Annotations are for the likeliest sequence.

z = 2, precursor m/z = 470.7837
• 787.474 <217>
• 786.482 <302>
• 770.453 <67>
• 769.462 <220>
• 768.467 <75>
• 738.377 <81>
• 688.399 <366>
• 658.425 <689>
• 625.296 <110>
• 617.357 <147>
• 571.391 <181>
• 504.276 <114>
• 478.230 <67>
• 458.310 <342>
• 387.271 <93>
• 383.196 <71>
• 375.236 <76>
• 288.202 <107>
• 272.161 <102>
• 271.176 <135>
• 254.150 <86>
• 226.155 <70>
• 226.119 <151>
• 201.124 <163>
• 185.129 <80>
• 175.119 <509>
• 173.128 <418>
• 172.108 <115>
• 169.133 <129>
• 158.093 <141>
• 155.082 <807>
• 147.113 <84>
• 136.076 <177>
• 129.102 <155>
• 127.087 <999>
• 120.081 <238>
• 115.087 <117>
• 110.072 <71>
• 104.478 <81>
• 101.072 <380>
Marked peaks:
ion	m/z
y1	175.12
y2	288.20
y3	387.27
y4	458.31
y5	571.39
y6	658.43
y7	786.48
b2	155.08
y1-NH3	158.09
y2-NH3	271.18
y7-H2O	768.47
y7-NH3	769.46
a2	127.09
int. SL-CO	173.13
int. LA	185.13
int. SL	201.12
int. PQ	226.12
int. SLA	272.16
imm. Q	101.07
Rank 1: GPQSLAVLR
Reliability: 99%
Other candidates: none close
Formula: C41H73N13O12
Monoisotopic mass: 939.5502 Da
Precursor error: +2.8 ppm
Bonds covered: 7 of 8
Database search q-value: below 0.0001
From protein: Bis(5'-nucleosyl)-tetraphosphatase, symmetrical (apaH, Q7WF80)
Residues: 45-53
Organism: Bordetella bronchiseptica
Measured neutral mass: 939.553 Da
Likely co-fragmented peptide: GPVAIESIR, charge 2, m/z 471.27; its peaks: b3 254.15, y3 375.24, y4 504.28, y5 617.36, y6 688.40

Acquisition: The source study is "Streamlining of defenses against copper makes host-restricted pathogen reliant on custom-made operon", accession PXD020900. The origin of the sample is Bordetella bronchiseptica. Conditions of this sample: material: cells; medium: Stainer-Scholte medium. Proteolytic enzyme: trypsin. The measurements were made on Q Exactive.